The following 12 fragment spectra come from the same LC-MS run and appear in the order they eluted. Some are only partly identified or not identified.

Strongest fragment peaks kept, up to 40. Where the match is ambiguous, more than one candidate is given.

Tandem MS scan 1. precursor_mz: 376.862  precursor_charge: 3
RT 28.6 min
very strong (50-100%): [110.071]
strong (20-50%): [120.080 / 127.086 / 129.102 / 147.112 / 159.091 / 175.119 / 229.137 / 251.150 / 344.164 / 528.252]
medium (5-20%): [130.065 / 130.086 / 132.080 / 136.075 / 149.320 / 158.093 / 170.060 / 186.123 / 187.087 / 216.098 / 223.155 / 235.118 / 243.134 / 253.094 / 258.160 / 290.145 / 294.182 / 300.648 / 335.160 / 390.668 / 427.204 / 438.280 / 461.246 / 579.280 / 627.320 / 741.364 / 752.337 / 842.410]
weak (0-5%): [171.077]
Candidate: VWTNVTHDR via the M+1 peak
Probability: 0.98
Alternative assignments: none close
Modified residues: none; Measured neutral mass: 1127.564 Da (M+1 peak)
Peak labels: immonium H at 110.071 | y1 at 175.119 | immonium W at 159.091 | y4 at 528.252 | int TN at 216.098 | y6 at 741.364 | y5 at 627.320 | y3 at 427.204 | y7 at 842.410 | a2 at 258.160 | int HD at 253.094 | y2 at 290.145 | y1-NH3 at 158.093

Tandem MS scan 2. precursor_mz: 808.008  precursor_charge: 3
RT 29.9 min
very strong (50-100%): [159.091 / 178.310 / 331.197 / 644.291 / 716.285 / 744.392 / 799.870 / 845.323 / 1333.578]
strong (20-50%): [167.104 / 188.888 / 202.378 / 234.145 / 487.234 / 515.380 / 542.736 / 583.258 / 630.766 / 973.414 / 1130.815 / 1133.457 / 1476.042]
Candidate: RAEEDDEKEWGDDEEEQPSK via the M+1 peak
Probability: 0.90
Alternative assignments: none close
Modified residues: none; Measured neutral mass: 2421.002 Da (M+1 peak)
Peak labels: y3 at 331.197 | b6 at 716.285 | b7 at 845.323 | immonium W at 159.091 | b8 at 973.414 | y10 at 1133.457 | y2 at 234.145 | b9-H2O++ at 542.736

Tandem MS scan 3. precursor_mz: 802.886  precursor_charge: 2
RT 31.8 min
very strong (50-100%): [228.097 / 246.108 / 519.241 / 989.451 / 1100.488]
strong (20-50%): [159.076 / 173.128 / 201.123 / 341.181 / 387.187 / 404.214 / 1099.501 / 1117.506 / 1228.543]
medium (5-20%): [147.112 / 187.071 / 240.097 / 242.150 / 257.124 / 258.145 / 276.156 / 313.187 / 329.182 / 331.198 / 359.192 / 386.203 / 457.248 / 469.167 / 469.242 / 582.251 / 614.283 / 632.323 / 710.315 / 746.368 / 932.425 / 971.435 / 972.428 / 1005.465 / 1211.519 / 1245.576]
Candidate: SASLQQGEGNIDQEK via the M+1 peak
Probability: 0.99
Alternative assignments: none close
Modified residues: none; Measured neutral mass: 1603.757 Da (M+1 peak)
Peak labels: y9 at 989.451 | y10-NH3 at 1100.488 | b3 at 246.108 | b3-H2O at 228.097 | y4 at 519.241 | y11-NH3 at 1228.543 | int SL-CO at 173.128 | b2 at 159.076 | b4-H2O at 341.181 | y3-NH3 at 387.187 | y3 at 404.214 | y10 at 1117.506 | y10-H2O at 1099.501 | int SL at 201.123 | y3-H2O at 386.203 | y5 at 632.323 | int LQ at 242.150 | y8 at 932.425 | y1 at 147.112 | y2-H2O at 258.145 | y11 at 1245.576 | y11-H2O++ at 614.283 | y2 at 276.156 | y6 at 746.368 | int QQ at 257.124 | b4 at 359.192 | b10 at 972.428 | a4 at 331.198 | b5-H2O at 469.242 | int SLQ at 329.182 | y9-H2O at 971.435 | int GE at 187.071

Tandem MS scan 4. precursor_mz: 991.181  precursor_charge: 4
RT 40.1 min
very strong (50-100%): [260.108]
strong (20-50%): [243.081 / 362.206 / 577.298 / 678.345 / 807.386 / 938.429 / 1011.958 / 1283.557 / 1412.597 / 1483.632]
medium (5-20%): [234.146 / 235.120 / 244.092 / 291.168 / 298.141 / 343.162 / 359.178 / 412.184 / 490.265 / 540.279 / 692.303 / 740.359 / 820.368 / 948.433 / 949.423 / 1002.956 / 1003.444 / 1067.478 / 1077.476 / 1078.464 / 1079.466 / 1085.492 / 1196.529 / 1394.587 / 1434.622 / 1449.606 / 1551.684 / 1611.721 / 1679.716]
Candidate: MQVDQEEPHAEEQQQMPAENKAESEEMETSQAGSK via the M+1 peak
Probability: 0.90
Alternative assignments: none close
Modified residues: none; Measured neutral mass: 3960.695 Da (M+1 peak)
Peak labels: b2 at 260.108 | y19++ at 1011.958 | y14 at 1483.632 | b2-NH3 at 243.081 | y13 at 1412.597 | y12 at 1283.557 | y4 at 362.206 | y7 at 678.345 | y9 at 938.429 | y8 at 807.386 | y6 at 577.298 | y10 at 1067.478 | y3 at 291.168 | y20++ at 1077.476 | y11 at 1196.529 | int PAENK at 540.279 | b3 at 359.178 | int DQ at 244.092 | int PAEN at 412.184 | int PAE at 298.141 | y19-NH3++ at 1003.444 | int PH at 235.120 | int PHAEEQ at 692.303 | y5 at 490.265 | int QVD at 343.162 | b14 at 1679.716 | y2 at 234.146 | y19-H2O++ at 1002.956 | y15 at 1611.721 | y13-H2O at 1394.587

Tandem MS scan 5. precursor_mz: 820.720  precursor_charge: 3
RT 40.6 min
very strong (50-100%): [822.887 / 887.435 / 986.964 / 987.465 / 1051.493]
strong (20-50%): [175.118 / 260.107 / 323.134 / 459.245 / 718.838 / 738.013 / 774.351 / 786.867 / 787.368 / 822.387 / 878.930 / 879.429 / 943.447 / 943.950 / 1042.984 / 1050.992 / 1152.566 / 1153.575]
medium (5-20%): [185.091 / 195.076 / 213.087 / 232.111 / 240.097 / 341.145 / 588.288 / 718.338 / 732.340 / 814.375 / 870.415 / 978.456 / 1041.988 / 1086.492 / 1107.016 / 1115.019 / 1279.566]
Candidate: ETQQSEIAHRYNDLGEEHFR via the M+1 peak
Probability: 0.99
Alternative assignments: none close
Modified residues: none; Measured neutral mass: 2459.138 Da (M+1 peak)
Peak labels: y16++ 13C at 987.465 | y16++ at 986.964 | y7 at 887.435 | y13++ 13C at 822.887 | y17++ 13C at 1051.493 | y13++ at 822.387 | y14++ 13C at 879.429 | y15++ 13C at 943.950 | y17++ at 1050.992 | y14++ at 878.930 | y15++ at 943.447 | y1 at 175.118 | y3 at 459.245 | y6 at 774.351 | y11++ 13C at 718.838 | b3-H2O at 341.145 | y10 at 1279.566 | y18++ at 1115.019 | b2-H2O at 213.087 | y11++ at 718.338 | y16-NH3++ at 978.456 | y17-H2O++ at 1041.988 | y4 at 588.288 | precursor-H2O+++ at 814.375 | y7-NH3 at 870.415

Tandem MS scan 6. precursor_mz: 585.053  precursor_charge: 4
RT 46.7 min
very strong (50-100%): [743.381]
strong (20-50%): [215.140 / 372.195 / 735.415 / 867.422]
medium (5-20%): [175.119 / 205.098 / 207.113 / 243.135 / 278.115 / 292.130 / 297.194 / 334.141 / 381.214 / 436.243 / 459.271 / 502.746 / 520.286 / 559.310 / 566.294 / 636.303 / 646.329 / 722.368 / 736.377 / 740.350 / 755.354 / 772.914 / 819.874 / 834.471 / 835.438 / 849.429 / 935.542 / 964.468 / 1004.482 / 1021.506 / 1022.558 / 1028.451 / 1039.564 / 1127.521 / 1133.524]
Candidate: GLYDGPVHEVMVPAKPGGSAQAR via the M+1 peak
Probability: 0.60
Alternative assignments: none close
Measured neutral mass: 2336.183 Da (M+1 peak)
Peak labels: y8 at 743.381 | y8++ at 372.195 | y11 at 1039.564 | int PAK at 297.194 | y7 at 646.329 | y11++ at 520.286 | y1 at 175.119 | y9++ at 436.243

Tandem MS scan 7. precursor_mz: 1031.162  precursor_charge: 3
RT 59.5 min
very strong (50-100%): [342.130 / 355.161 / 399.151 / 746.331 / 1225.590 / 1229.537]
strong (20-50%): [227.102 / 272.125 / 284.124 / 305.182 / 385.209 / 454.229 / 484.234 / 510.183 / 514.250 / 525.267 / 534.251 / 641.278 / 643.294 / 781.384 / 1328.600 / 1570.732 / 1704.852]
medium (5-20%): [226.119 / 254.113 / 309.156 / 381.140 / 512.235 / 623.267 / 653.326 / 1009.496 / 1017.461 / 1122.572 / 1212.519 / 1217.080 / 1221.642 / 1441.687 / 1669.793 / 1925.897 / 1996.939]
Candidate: GPEDLEPGAEVAGAQVELVPDRDPDNDGTK via the M+1 peak
Probability: 0.99
Alternative assignments: none close
Modified residues: none; Measured neutral mass: 3090.464 Da (M+1 peak)
Peak labels: y11 at 1229.537 | y24++ at 1225.590 | y7 at 746.331 | b4 at 399.151 | int PED at 342.130 | int EPGA at 355.161 | b3 at 284.124 | int PE at 227.102 | b6 at 641.278 | y14 at 1570.732 | y3 at 305.182 | int PGAEV at 454.229 | y5 at 534.251 | y12 at 1328.600 | int PGAEVA at 525.267 | b5 at 512.235 | y9 at 1017.461 | int PGA at 226.119 | y15 at 1669.793 | y24-NH3++ at 1217.080 | y11-NH3 at 1212.519 | y13 at 1441.687 | y19 at 1996.939 | b6-H2O at 623.267 | b4-H2O at 381.140

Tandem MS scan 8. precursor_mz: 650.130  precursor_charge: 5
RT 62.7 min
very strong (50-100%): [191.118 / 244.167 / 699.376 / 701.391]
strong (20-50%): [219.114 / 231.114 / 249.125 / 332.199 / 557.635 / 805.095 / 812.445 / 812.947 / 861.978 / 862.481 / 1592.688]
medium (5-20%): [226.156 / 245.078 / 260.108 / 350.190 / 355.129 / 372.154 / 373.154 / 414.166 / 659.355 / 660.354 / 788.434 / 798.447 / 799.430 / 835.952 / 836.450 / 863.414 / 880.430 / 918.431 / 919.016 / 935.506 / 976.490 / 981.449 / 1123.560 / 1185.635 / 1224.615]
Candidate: AFLMQQDPSNDYLVTSHIHLHVPEGATPK via the M+1 peak
Probability: 0.90
Alternative assignments: none close
Modified residues: none; Measured neutral mass: 3245.614 Da (M+1 peak)
Peak labels: y2 at 244.167 | y7 at 699.376 | a2 at 191.118 | b2 at 219.114 | b3 at 332.199 | y16++ 13C at 862.481 | y15++ 13C at 812.947 | y15++ at 812.445 | y16++ at 861.978 | y7++ at 350.190 | int DPSN at 414.166 | y11 at 1185.635 | y9 at 935.506 | int MQ at 260.108 | int QQD at 372.154 | y8 at 798.447 | b21++ at 1224.615 | y2-H2O at 226.156

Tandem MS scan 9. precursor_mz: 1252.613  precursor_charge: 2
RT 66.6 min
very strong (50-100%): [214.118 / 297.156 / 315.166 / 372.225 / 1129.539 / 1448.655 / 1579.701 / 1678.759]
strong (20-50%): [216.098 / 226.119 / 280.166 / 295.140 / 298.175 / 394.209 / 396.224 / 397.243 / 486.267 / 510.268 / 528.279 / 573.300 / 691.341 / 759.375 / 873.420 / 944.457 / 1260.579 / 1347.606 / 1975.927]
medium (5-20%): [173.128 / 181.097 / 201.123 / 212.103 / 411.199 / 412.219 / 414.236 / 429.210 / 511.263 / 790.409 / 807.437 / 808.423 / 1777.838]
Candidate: VNTVNPTVVMTSMGQANWSNPQK via the M+1 peak
Probability: 0.99
Alternative assignments: none close
Modified residues: none; Measured neutral mass: 2503.211 Da (M+1 peak)
Peak labels: b3 at 315.166 | b3-H2O at 297.156 | y3 at 372.225 | y14 at 1579.701 | y15 at 1678.759 | b2 at 214.118 | y10 at 1129.539 | y13 at 1448.655 | y12 at 1347.606 | y5 at 573.300 | y8 at 944.457 | y7 at 873.420 | y18 at 1975.927 | int PQ at 226.119 | b4-H2O at 396.224 | y6 at 759.375 | y11 at 1260.579 | y4 at 486.267 | b5 at 528.279 | int PTVV at 397.243 | int PTV-H2O at 280.166 | b5-H2O at 510.268 | int PTV at 298.175 | int NT at 216.098 | int NTVN at 429.210 | int TV at 201.123 | b4 at 414.236 | int TVNP at 412.219 | b8-NH3 at 808.423 | int NP at 212.103 | int TV-CO at 173.128 | y16 at 1777.838 | b8-H2O at 807.437

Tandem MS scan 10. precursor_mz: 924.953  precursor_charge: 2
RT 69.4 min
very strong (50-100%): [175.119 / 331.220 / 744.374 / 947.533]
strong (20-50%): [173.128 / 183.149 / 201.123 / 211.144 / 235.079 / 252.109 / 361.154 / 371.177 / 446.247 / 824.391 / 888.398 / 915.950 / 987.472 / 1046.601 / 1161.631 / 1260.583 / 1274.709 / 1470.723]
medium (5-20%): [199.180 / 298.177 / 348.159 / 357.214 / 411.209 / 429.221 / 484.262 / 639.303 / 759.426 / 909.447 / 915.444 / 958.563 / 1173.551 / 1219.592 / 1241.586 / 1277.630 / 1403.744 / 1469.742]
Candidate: SLC[Carbamidomethyl]PISWVSAWDDRR via the M+1 peak
Probability: 0.90
Alternative assignments: none close
Modified residues: carbamidomethylation on C3; Measured neutral mass: 1847.891 Da (M+1 peak)
Peak labels: y2 at 331.220 | y1 at 175.119 | y12++ at 744.374 | y10-NH3 at 1260.583 | y12-NH3 at 1470.723 | a2 at 173.128 | y13++ at 824.391 | y7-NH3 at 888.398 | int PI-CO at 183.149 | b3 at 361.154 | precursor-H2O++ 13C at 915.950 | int LC[Carbamidomethyl]P at 371.177 | int PI at 211.144 | b2 at 201.123 | y3 at 446.247 | y8-NH3 at 987.472 | int PIS at 298.177 | precursor-H2O++ at 915.444 | y9-NH3 at 1173.551 | y3-NH3 at 429.221 | y10++ at 639.303 | int LC[Carbamidomethyl]PI at 484.262

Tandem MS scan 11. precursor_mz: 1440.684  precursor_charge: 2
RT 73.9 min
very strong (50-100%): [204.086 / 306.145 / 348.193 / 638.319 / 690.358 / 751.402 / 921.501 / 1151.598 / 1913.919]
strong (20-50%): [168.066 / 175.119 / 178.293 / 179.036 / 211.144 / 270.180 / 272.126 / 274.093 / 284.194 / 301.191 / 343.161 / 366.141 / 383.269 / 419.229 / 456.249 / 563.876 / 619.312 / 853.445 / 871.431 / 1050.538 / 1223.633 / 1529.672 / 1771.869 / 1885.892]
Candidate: ALYAAEAFSANFQ[Deamidated]DSAATEGLINDYVK
Probability: 0.55
Alternative assignments: ALYAAEAFSAN[Deamidated]FQDSAATEGLINDYVK (confidence 0.35)
Measured neutral mass: 2879.353 Da
Peak labels for the leading candidate: y5 at 638.319 | y8 at 921.501 | y6 at 751.402 | b3 at 348.193 | y10 at 1151.598 | int YAA at 306.145 | b7 at 690.358 | y9 at 1050.538 | y16 at 1771.869 | int IND at 343.161 | y17 at 1885.892 | b6 at 619.312 | int LIND at 456.249 | int AAE at 272.126 | b4 at 419.229

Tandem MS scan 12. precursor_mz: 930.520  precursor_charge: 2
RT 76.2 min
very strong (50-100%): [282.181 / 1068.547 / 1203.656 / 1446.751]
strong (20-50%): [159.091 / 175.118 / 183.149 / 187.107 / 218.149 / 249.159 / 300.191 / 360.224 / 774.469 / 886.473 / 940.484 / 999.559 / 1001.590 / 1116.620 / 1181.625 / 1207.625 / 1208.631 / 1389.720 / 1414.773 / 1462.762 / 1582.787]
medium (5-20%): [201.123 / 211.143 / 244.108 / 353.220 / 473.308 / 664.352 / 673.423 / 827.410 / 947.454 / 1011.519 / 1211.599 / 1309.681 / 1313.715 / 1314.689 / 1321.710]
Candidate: VSLLGWSDGGITSLIAAAK via the M+1 peak
Probability: 0.99
Alternative assignments: none close
Modified residues: none; Measured neutral mass: 1859.025 Da (M+1 peak)
Peak labels: b3-H2O at 282.181 | y13 at 1203.656 | y15 at 1446.751 | immonium W at 159.091 | y11 at 1001.590 | y4 at 360.224 | y12 at 1116.620 | y8 at 774.469 | y14 at 1389.720 | b3 at 300.191 | b2 at 187.107 | y2 at 218.149 | y5 at 473.308 | y7 at 673.423 | int GW at 244.108 | y2-NH3 at 201.123

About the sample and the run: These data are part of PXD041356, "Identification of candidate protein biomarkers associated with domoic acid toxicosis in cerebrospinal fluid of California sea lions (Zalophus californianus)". This one is from Zalophus californianus. Post-mortem CSF (100 µg protein) lysed in SDS/TEAB, reduced with DTT, alkylated with chloroacetamide, S-Trap trypsin digestion, C18 cleanup; nano-LC C18 65 min gradient on Orbitrap Fusion Lumos, positive mode, DDA with HCD. The sample: material: cerebrospinal fluid; setting: stranded animals in rehabilitation, collected post-mortem. Digestion enzyme: trypsin. The mass spectrometer was Orbitrap Fusion Lumos.